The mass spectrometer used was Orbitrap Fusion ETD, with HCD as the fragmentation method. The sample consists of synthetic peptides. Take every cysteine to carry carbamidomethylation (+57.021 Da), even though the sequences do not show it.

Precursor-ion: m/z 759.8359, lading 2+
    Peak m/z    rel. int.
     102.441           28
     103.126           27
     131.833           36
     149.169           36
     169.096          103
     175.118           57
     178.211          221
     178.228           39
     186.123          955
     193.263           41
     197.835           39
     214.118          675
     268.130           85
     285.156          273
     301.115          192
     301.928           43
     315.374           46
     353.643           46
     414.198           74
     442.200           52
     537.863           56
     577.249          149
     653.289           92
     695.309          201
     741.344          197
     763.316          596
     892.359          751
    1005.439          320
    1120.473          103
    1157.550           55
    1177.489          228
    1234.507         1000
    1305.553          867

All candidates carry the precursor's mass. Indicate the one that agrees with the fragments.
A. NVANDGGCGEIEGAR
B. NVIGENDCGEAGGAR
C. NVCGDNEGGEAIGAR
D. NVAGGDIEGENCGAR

(D)

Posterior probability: 99%
Matched peaks:
  175.12 y1+
  577.25 y5+
  763.32 y7+
  892.36 y8+
  1005.44 y9+
  1120.47 y10+
  1177.49 y11+
  1234.51 y12+
  1305.55 y13+
  653.29 y13++
  214.12 b2+
  285.16 b3+
  268.13 b3-NH3+
  186.12 a2+
  301.12 int GEN